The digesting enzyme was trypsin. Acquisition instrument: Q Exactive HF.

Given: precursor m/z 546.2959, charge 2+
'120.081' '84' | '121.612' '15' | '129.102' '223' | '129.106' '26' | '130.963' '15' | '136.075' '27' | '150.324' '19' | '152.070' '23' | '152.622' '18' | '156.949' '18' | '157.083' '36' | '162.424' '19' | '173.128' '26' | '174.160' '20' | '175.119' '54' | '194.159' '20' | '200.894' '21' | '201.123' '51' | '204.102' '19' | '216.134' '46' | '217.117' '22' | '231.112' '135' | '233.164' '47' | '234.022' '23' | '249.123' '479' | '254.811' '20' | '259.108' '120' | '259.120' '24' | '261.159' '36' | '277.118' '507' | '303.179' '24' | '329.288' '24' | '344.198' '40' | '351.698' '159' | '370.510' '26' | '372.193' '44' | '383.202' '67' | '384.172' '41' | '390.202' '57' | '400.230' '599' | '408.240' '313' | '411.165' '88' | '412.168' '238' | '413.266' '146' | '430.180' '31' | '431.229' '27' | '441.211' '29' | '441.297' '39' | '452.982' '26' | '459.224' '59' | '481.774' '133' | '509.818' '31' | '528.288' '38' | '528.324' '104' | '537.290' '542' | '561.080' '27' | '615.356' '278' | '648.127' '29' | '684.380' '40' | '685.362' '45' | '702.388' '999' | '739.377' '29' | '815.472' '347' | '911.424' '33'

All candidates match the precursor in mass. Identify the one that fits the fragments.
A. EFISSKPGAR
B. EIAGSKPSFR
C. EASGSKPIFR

Candidate A, EFISSKPGAR.

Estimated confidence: near certain
Peak assignments:
  175.119 y1 +R
  303.179 y3 +GA
  400.230 y4 +P
  528.324 y5 +K
  615.356 y6 +S
  702.388 y7 +S
  351.698 y7++
  815.472 y8 +I
  408.240 y8++
  481.774 y9++ +F
  277.118 b2 +EF
  390.202 b3 +I
  383.202 y4-NH3
  684.380 y7-H2O
  685.362 y7-NH3
  259.108 b2-H2O
  372.193 b3-H2O
  459.224 b4-H2O
  249.123 a2
  537.290 precursor-H2O++
  173.128 int. IS-CO
  201.123 int. IS
  216.134 int. SK
  233.164 int. FI-CO
  261.159 int. FI
  120.081 F immonium